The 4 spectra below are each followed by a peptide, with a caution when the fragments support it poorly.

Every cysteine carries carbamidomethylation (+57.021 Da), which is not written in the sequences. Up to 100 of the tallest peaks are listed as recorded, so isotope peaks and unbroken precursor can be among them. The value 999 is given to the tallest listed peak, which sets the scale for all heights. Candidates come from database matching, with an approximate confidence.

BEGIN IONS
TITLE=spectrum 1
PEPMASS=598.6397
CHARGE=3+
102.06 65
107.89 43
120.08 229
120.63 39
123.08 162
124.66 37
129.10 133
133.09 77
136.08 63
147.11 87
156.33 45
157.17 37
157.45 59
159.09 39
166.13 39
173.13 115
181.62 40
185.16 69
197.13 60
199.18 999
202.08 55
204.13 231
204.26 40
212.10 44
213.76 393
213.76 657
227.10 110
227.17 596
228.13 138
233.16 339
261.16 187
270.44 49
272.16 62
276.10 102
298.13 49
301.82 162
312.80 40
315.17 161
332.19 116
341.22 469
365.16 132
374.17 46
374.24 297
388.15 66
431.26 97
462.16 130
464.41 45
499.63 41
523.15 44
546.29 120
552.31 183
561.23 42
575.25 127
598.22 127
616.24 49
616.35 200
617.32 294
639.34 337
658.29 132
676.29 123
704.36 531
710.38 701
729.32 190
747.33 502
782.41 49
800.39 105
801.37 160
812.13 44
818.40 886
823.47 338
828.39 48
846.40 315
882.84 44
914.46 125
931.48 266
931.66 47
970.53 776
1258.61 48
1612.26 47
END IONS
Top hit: unknown

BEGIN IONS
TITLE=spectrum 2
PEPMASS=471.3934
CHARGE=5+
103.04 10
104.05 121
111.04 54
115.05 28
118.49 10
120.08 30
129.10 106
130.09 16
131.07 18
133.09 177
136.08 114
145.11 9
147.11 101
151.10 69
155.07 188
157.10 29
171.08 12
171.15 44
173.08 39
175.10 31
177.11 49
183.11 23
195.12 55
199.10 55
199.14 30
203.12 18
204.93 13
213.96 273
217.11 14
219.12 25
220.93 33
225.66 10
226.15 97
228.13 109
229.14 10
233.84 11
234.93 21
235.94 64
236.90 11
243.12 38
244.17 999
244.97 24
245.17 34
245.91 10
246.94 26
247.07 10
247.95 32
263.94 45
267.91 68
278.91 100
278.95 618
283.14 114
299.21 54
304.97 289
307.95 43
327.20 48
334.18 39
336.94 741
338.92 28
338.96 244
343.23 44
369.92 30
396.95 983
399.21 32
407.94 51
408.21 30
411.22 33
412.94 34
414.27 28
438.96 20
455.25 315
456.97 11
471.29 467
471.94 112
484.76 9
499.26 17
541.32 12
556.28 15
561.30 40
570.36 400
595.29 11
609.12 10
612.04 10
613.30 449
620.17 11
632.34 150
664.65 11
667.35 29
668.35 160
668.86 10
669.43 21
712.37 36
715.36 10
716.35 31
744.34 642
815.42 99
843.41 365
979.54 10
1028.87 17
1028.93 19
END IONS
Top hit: no reliable match

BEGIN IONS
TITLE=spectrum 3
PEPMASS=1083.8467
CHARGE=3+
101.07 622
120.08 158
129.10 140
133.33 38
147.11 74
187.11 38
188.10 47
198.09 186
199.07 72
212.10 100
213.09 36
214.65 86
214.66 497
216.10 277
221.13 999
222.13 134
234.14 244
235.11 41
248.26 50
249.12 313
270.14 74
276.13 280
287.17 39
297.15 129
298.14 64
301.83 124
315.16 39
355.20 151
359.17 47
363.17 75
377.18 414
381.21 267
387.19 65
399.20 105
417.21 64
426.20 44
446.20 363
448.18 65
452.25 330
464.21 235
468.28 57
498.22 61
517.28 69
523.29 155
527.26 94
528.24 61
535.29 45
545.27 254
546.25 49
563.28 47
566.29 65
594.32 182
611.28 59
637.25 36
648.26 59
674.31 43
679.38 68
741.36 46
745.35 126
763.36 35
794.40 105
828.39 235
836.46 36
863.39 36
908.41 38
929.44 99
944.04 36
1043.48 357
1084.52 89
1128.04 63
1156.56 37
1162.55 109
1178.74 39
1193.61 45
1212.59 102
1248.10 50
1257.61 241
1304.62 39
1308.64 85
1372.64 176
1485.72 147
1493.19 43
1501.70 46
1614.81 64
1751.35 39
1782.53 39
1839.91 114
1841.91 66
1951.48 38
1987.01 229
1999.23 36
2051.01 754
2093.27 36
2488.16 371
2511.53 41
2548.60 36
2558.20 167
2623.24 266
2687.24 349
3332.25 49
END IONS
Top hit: TFQSVEAYASDPNPEKLDTINTSM[Oxidation]AAAFSK [confident, 99%]
Protein's organism: Synechocystis sp.
Labelled peaks: immonium Q = 101.07; immonium F = 120.08; y1-H2O = 129.10; y1 = 147.11; int SV = 187.11; int QS-CO = 188.10; int QS-H2O = 198.09; int PN = 212.10; int DP = 213.09; int QS = 216.10; a2 = 221.13; a2+i = 222.13; y2 = 234.14; int AY = 235.11; b2 = 249.12; int FQ = 276.13; int QSV-H2O = 297.15; int QSV = 315.16; int PEK = 355.20; b3-H2O = 359.17; int FQS = 363.17; b3 = 377.18; y3 = 381.21; int SVEA = 387.19; b4-H2O = 446.20; y4 = 452.25; b4 = 464.21; int PEKL = 468.28; y5 = 523.29; a5 = 535.29; b5-H2O = 545.27; b5-NH3 = 546.25; b5 = 563.28; int PNPEK = 566.29; y6 = 594.32; b6-H2O = 674.31; int PNPEKL = 679.38; y7 = 741.36; b7-H2O = 745.35; b7 = 763.36; y8 = 828.39; b8-H2O = 908.41; y9 = 929.44; y10 = 1043.48; y11 = 1156.56; y22(2+) = 1162.55; y12-CH4SO = 1193.61; y12 = 1257.61; y13-CH4SO = 1308.64; y13 = 1372.64; y14 = 1485.72; y17 = 1839.91; y19-CH4SO = 1987.01; y19 = 2051.01; y24 = 2558.20; y25-CH4SO = 2623.24; y25 = 2687.24

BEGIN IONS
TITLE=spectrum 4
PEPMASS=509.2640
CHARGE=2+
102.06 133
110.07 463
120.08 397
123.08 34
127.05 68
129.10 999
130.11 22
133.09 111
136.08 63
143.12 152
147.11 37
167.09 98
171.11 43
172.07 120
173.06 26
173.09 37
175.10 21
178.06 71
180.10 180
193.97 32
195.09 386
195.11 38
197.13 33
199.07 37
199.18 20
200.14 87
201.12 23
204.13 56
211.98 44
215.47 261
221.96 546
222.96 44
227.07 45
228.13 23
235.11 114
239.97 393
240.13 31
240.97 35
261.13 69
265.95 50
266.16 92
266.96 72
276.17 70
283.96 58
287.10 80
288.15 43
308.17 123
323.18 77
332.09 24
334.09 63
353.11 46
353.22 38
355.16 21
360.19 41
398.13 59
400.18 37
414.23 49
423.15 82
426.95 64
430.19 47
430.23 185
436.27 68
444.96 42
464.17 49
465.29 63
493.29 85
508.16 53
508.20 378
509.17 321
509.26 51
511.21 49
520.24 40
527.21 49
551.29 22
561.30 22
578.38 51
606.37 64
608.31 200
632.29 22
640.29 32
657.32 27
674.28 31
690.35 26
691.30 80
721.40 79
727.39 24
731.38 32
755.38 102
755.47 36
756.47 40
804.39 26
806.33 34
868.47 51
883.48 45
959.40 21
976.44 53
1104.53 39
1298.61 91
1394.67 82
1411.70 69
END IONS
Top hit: no confident match

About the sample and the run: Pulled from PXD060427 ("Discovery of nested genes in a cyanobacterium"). Sample source (organism): Synechocystis sp. PCC 6803. Proteins were proteolysed with trypsin. Recorded on Q Exactive HF. Note that fragments of known charge are reported as if singly charged.